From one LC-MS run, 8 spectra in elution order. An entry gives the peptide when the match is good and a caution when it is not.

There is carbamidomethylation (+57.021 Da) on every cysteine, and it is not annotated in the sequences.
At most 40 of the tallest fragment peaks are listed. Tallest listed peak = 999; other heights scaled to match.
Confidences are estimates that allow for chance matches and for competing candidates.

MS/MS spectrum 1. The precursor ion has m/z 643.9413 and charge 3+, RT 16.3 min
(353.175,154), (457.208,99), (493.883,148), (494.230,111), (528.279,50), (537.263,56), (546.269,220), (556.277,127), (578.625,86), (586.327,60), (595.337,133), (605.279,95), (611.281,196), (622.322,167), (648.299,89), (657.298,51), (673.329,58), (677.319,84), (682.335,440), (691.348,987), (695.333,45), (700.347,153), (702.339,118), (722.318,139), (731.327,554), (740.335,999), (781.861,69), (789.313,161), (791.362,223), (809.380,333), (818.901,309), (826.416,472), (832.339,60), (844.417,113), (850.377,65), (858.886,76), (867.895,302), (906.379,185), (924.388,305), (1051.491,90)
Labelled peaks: 789.313 (y15^2+), 353.175 (b4), 537.263 (b6 +PS), 695.333 (b8 +GT), 809.380 (b9 +N), 924.388 (y9-H3PO4), 648.299 (y13-H3PO4^2+), 740.335 (y15-H3PO4^2+), 867.895 (y18-H3PO4^2+), 677.319 (b8-H2O), 791.362 (b9-H2O), 611.281 (prec-H3PO4^3+)
Peptide matches:
1. PGPTPSGTNVGS[+79.9663]SGRS[+79.9663]PSK	25%
2. PGPTPSGTNVGSSGRS[+79.9663]PS[+79.9663]K	25%
3. PGPTPSGTNVGSS[+79.9663]GRS[+79.9663]PSK	20%
4. PGPTPSGTNVGS[+79.9663]SGRSPS[+79.9663]K	5%
5. another sequence or form	25%

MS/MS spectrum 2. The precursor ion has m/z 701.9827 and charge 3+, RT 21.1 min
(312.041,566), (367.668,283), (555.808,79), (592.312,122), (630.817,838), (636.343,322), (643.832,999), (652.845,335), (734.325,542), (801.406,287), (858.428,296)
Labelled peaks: 734.325 (y6), 367.668 (y6^2+), 801.406 (b9), 858.428 (b10 +G), 636.343 (y6-H3PO4)
Peptide matches:
1. KSSEGGVGVGPGGGDEPPTS[+79.9663]PR	50%
2. KSSEGGVGVGPGGGDEPPT[+79.9663]SPR	10%
3. another sequence or form	40%

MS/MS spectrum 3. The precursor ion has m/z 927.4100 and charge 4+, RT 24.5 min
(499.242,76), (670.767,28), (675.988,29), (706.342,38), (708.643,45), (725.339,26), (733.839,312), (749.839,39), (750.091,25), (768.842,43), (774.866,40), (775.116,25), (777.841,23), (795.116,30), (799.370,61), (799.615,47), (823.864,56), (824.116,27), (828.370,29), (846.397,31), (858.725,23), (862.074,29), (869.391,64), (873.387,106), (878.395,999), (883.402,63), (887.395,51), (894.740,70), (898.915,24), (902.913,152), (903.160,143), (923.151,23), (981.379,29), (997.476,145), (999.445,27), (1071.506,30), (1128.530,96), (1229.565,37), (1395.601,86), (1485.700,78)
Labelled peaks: 706.342 (y8), 997.476 (y11 +PGH), 499.242 (y11^2+), 708.643 (y22^3+), 823.864 (y34^4+), 869.391 (b17^2+), 1229.565 (b24^2+), 883.402 (y10-NH3), 1485.700 (b15-H3PO4), 1395.601 (b27-NH3^2+), 902.913 (prec-H3PO4^4+), 923.151 (prec-NH3^4+), 824.116 (y34^4+ isotope), 903.160 (prec-H3PO4^4+ isotope)
Peptide matches:
1. IWDPT[+79.9663]PSHTPAGAATPGRGDTPGHAT[+79.9663]PGHGGATSSAR	10%
2. IWDPTPSHT[+79.9663]PAGAATPGRGDTPGHAT[+79.9663]PGHGGATSSAR	10%
3. IWDPT[+79.9663]PSHTPAGAATPGRGDT[+79.9663]PGHATPGHGGATSSAR	5%
4. IWDPTPSHT[+79.9663]PAGAATPGRGDT[+79.9663]PGHATPGHGGATSSAR	5%
5. another sequence or form	70%

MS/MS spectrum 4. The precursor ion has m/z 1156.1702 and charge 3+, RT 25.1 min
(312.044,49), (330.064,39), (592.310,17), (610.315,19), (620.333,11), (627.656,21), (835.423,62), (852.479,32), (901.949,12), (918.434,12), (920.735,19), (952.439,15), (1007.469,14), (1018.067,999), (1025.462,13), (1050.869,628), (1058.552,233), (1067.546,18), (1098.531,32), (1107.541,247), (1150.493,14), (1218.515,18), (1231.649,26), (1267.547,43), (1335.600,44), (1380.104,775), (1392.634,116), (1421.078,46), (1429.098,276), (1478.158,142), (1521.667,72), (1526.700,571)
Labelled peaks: 620.333 (y6), 1007.469 (y10), 1335.600 (y14), 1392.634 (y15 +G), 1521.667 (y16 +E), 1429.098 (y28^2+), 610.315 (b6), 835.423 (b8 +PQ), 952.439 (y20-H3PO4^2+), 1380.104 (y28-H3PO4^2+), 1478.158 (y30-H3PO4^2+), 1526.700 (y31-H3PO4^2+), 592.310 (b6-H2O), 1267.547 (b26-H3PO4^2+), 1150.493 (prec-NH3^3+)
Peptide matches:
1. TSQPPVPQGEAEEDS[+79.9663]QGKEGPSGSGDSQLSASSR	90%

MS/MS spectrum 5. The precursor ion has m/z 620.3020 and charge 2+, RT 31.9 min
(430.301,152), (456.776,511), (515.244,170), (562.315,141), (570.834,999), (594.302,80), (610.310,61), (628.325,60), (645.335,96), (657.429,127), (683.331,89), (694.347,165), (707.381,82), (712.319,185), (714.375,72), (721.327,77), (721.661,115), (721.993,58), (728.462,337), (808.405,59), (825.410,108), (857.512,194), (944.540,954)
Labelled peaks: 430.301 (y4), 657.429 (y6 +NL), 728.462 (y7 +A), 857.512 (y8 +E), 944.540 (y9 +S), 712.319 (b8-H3PO4), 825.410 (b9-H3PO4)
Peptide matches:
1. S[+79.9663]GASEANLIVAK	98%

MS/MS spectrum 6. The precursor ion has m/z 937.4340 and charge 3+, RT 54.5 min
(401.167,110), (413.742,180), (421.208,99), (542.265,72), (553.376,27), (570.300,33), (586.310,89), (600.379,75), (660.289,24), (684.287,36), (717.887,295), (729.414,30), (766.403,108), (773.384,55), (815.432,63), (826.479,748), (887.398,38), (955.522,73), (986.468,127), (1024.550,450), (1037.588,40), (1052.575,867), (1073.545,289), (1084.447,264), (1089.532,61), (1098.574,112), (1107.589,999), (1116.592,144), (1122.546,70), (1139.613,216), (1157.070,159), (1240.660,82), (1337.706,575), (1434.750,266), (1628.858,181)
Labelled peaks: 600.379 (y5), 729.414 (y6 +E), 826.479 (y7 +P), 413.742 (y7^2+), 955.522 (y8 +E), 1052.575 (y9 +P), 1139.613 (y10 +S), 570.300 (y10^2+), 1240.660 (y11 +T), 1337.706 (y12 +P), 1434.750 (y13 +P), 717.887 (y13^2+), 766.403 (y14^2+ +P), 1628.858 (y15 +P), 1073.545 (y19^2+), 401.167 (b4), 1024.550 (y19-H3PO4^2+), 1084.447 (b10-H3PO4)
Peptide matches:
1. [+42.0106]-ASEAPS[+79.9663]PPRS[+79.9663]PPPPTSPEPELAQLR	75%
2. [+42.0106]-AS[+79.9663]EAPSPPRS[+79.9663]PPPPTSPEPELAQLR	25%

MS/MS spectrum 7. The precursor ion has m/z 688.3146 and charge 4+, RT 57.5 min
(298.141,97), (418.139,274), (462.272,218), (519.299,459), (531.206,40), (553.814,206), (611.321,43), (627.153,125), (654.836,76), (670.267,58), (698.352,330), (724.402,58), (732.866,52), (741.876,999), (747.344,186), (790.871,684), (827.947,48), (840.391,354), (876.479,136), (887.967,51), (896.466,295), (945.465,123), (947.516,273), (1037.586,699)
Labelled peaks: 462.272 (y4), 1037.586 (y9), 519.299 (y9^2+), 747.344 (y13^2+), 790.871 (y14^2+ +S), 840.391 (y15^2+ +V), 945.465 (y17^2+ +PL), 531.206 (b4), 553.814 (y10-H3PO4^2+), 611.321 (y11-H3PO4^2+), 654.836 (y12-H3PO4^2+), 698.352 (y13-H3PO4^2+), 741.876 (y14-H3PO4^2+), 896.466 (y17-H3PO4^2+)
Peptide matches:
1. [+42.0106]-MEDLDQSPLVSSSDS[+79.9663]PPRPQPAFK	90%

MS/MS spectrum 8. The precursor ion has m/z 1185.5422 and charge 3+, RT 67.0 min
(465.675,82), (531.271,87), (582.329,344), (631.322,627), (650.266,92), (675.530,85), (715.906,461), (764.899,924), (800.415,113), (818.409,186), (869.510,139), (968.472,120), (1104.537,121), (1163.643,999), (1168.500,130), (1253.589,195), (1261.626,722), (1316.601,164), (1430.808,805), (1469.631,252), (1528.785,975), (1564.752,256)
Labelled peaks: 869.510 (y7), 1261.626 (y10 +PQS[+79.9663]), 631.322 (y10^2+), 1528.785 (y13 +PAV), 764.899 (y13^2+), 800.415 (y14^2+ +A), 1163.643 (y10-H3PO4), 582.329 (y10-H3PO4^2+), 1430.808 (y13-H3PO4), 715.906 (y13-H3PO4^2+)
Peptide matches:
1. SGEVDATS[+79.9663]DQEESVAWALAPAVPQS[+79.9663]PLKNELR	20%
2. SGEVDATSDQEES[+79.9663]VAWALAPAVPQS[+79.9663]PLKNELR	15%
3. S[+79.9663]GEVDATSDQEESVAWALAPAVPQS[+79.9663]PLKNELR	15%
4. SGEVDAT[+79.9663]SDQEESVAWALAPAVPQS[+79.9663]PLKNELR	10%
5. another sequence or form	40%

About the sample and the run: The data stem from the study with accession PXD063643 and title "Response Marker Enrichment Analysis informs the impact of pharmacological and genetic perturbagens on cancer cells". The sample analysed here came from Homo sapiens. The proteins had been digested by trypsin. The mass spectrometer was Q Exactive.